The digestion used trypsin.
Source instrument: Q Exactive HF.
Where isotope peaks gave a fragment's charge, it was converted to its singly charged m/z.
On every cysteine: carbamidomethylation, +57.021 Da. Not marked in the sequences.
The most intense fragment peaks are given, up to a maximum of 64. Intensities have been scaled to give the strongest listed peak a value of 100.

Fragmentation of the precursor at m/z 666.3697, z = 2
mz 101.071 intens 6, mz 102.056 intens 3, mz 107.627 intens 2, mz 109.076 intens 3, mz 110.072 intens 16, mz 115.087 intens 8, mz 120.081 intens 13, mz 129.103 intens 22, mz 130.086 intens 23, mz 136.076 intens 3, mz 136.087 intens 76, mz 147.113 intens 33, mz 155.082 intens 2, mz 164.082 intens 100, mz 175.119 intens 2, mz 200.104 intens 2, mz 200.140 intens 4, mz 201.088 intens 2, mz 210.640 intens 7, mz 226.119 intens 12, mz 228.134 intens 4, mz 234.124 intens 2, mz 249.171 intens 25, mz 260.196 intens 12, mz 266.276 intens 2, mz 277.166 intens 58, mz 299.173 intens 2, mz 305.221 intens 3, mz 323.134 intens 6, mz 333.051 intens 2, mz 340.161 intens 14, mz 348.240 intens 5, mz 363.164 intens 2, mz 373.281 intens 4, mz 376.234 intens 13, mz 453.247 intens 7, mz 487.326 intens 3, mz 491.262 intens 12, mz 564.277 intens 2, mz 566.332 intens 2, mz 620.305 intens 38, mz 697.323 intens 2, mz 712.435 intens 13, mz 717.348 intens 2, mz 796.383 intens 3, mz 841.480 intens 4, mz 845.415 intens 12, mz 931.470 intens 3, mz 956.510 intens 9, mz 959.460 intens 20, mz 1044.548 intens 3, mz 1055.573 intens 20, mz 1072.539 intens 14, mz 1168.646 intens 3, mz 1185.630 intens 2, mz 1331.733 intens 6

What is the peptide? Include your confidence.
* [Delta:H(2)C(2)]-HLVDEPQNLIK | 0.85
* something else | 0.15

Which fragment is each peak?
164.082 = b1, 136.087 = a1, 277.166 = b2, 620.305 = b5, 147.113 = y1, 249.171 = a2, 130.086 = y1-NH3, 129.103 = y1-H2O, 959.460 = b8, 1055.573 = y9, 110.072 = imm(H), 340.161 = internal-PQN, 1072.539 = b9, 376.234 = b3, 712.435 = y6, 260.196 = y2, 491.262 = b4, 845.415 = b7, 226.119 = internal-PQ, 956.510 = y8, 453.247 = internal-PQNL, 1331.733 = precursor, 101.071 = imm(Q), 348.240 = a3, 200.140 = internal-NL-CO, 841.480 = y7, 373.281 = y3, 228.134 = internal-NL, 487.326 = y4, 102.056 = imm(E), 1044.548 = a9, 931.470 = a8, 1185.630 = b10, 566.332 = internal-PQNLI

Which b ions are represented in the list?
b1, b2, b3, b4, b5, b7, b8, b9 and b10.